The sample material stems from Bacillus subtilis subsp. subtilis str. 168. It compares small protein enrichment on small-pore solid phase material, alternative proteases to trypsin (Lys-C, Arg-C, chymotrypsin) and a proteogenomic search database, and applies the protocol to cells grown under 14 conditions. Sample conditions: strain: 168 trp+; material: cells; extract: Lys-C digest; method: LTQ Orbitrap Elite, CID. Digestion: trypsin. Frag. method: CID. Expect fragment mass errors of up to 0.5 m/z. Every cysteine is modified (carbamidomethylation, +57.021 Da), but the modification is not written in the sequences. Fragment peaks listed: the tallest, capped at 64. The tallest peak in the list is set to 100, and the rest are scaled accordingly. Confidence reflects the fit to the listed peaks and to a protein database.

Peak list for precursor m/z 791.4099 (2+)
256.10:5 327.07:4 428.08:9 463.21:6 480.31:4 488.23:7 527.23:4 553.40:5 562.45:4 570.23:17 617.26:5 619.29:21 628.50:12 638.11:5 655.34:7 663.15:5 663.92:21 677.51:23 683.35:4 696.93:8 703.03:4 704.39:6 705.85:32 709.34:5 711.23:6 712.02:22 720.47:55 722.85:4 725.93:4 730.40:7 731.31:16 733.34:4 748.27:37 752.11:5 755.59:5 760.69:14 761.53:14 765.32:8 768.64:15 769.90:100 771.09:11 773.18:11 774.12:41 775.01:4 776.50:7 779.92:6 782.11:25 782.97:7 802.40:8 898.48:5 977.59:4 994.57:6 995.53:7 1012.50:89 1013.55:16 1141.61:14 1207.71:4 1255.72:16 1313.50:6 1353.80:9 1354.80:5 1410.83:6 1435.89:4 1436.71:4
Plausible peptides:
* [Carbamyl]-VLANEPLANHTTMK (prob. 80%)
Measured neutral mass: 1580.805 Da
Explained peaks: 256.10 -> b2, 327.07 -> b3, 463.21 -> y4-NH3, 480.31 -> y4, 570.23 -> b5, 617.26 -> y5, 619.29 -> y11-H2O^2+, 628.50 -> y11^2+, 663.92 -> y12^2+, 720.47 -> y13^2+, 731.31 -> y6, 802.40 -> y7, 898.48 -> y8-NH3, 994.57 -> y9-H2O, 995.53 -> y9-NH3, 1012.50 -> y9, 1013.55 -> y9 M+1, 1141.61 -> y10, 1255.72 -> y11